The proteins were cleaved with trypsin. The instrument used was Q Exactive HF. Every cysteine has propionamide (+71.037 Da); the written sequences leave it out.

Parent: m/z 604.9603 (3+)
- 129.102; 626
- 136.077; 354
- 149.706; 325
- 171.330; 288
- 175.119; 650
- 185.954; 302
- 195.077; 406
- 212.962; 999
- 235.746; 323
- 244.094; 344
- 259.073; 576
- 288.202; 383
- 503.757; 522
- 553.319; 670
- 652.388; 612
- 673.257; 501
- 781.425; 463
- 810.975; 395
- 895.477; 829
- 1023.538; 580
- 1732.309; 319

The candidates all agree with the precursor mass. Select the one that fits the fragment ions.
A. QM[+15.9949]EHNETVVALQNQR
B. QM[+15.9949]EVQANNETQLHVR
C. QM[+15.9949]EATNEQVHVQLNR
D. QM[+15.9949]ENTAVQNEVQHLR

D fits best.

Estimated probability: 99%
Ion assignments: 895.48 is y7, 553.32 is y4, 175.12 is y1, 652.39 is y5, 1023.54 is y8, 259.07 is b2-NH3, 503.76 is y8-NH3^2+, 673.26 is b6-H2O, 781.43 is y6, 288.20 is y2, 244.09 is internal-EN